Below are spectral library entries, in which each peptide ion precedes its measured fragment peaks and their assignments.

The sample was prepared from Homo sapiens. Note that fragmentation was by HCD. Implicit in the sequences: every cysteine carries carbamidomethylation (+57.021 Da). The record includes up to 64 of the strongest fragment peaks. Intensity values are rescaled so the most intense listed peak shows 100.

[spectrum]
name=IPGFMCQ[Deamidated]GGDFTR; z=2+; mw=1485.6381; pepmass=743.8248
1) 147.113/6
2) 155.081/13 int PG
3) 157.097/7
4) 175.119/12 y1
5) 183.149/10 a2
6) 185.128/10
7) 199.181/8
8) 211.144/10 b2
9) 212.104/6
10) 227.175/7
11) 230.114/8
12) 256.166/12
13) 270.181/18
14) 282.145/8
15) 302.150/23 int PGF
16) 325.187/5
17) 362.202/9
18) 383.267/9
19) 387.240/8
20) 423.236/16 y3
21) 433.187/7 int PGFM
22) 475.288/8
23) 560.403/6
24) 588.376/11
25) 643.320/7
26) 652.305/25 y6
27) 671.416/5
28) 678.774/6 y12-NH3^2
29) 687.285/100 y12^2
30) 701.458/29
31) 710.287/6
32) 720.931/13
33) 727.447/7
34) 733.926/9
35) 745.480/11
36) 756.407/9
37) 761.339/6
38) 762.347/6
39) 763.339/6 y7-H2O
40) 780.365/19
41) 781.357/6
42) 819.343/7
43) 871.508/7
44) 874.421/7
45) 903.475/15
46) 932.436/5
47) 941.375/43 y8
48) 943.370/6
49) 950.489/7
50) 958.532/19
51) 997.439/8
52) 1000.522/8
53) 1068.490/5
54) 1072.417/38 y9
55) 1104.603/11
56) 1114.641/10
57) 1118.555/25
58) 1119.573/12
59) 1145.563/5
60) 1219.488/11 y10
61) 1220.506/7
62) 1231.670/6
63) 1276.509/44 y11
64) 1373.551/12 y12
Certainty: 99%

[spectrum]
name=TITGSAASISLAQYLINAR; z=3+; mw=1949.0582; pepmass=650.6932
1) 143.118/4
2) 173.129/11 int SI-CO
3) 175.119/10 y1
4) 187.144/100 a2
5) 187.160/5
6) 197.128/5 b2-H2O
7) 200.103/15 int AQ
8) 201.123/14 int SI
9) 215.139/36 b2
10) 246.156/4 y2
11) 272.160/6 int ITG
12) 299.134/6
13) 313.188/10 int LAQ
14) 326.200/5
15) 353.215/5
16) 355.070/18
17) 358.207/18
18) 359.025/20
19) 360.197/30 y3
20) 370.172/10
21) 427.221/4
22) 429.088/13
23) 430.241/6
24) 436.227/11
25) 473.282/51 y4
26) 481.241/5
27) 499.324/22
28) 560.083/16
29) 570.295/5
30) 584.306/10 b7-H2O
31) 586.366/56 y5
32) 587.258/9
33) 598.383/14
34) 602.313/5 b7
35) 640.885/24
36) 654.425/6
37) 671.337/14 b8-H2O
38) 700.355/4
39) 706.919/5
40) 711.474/12
41) 749.429/79 y6
42) 759.425/5
43) 773.378/6
44) 784.418/6 b9-H2O
45) 813.439/5
46) 820.459/5
47) 840.514/12
48) 854.450/5
49) 859.451/4
50) 860.467/11 y7-NH3
51) 865.014/5
52) 865.510/12
53) 871.450/20 b10-H2O
54) 877.486/66 y7
55) 931.497/10 y8-NH3
56) 932.512/6
57) 940.573/5
58) 948.526/56 y8
59) 969.503/5
60) 1061.607/18 y9
61) 1148.630/39 y10
62) 1149.647/19
63) 1150.634/6
64) 1348.759/12 y12
Certainty: 99%